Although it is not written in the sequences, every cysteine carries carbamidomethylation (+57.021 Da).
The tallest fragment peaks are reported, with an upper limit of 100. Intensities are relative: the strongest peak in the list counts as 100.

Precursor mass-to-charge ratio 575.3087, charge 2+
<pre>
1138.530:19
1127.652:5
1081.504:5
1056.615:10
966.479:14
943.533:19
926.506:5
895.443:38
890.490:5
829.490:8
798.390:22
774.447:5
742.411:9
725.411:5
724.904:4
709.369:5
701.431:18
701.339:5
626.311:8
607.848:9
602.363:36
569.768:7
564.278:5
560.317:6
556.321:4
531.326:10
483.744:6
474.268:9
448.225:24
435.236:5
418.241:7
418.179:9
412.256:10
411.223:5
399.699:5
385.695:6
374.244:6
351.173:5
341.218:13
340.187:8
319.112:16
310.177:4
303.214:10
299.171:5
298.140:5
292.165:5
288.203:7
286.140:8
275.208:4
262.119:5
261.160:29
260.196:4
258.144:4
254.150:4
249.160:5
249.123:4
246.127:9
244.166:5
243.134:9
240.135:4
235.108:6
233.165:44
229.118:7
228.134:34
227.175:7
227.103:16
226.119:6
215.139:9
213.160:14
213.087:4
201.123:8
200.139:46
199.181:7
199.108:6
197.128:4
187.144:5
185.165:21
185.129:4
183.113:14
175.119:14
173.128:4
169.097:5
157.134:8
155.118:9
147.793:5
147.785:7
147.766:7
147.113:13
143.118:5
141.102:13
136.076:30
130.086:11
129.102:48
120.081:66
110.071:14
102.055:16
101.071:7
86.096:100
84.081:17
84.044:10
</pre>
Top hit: PIT(ph)GVAIN(deam)RK (99%)
Modifications: phosphorylation on T3 and deamidation on N8 | Elemental formula: C47H85N14O17P | Theoretical neutral mass: 1148.5955 Da | Mass error: +6.4 ppm | Bonds covered: 6 of 9 | Measured neutral mass: 1148.603 Da | Order taken from the database: P1-G4
Fragment annotation: {"147.113": "y1", "303.214": "y2", "418.241": "y3", "531.326": "y4", "602.363": "y5", "701.431": "y6", "129.102": "y1-H2O", "130.086": "y1-NH3", "84.081": "Imm-K-NH3", "86.096": "Imm-L/I"}

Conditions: Biological source: Borreliella burgdorferi. The sample: run type: fraction series; strain: B31-5A4; extract: total proteome, high pH reversed-phase fractionation; fraction: fraction 6.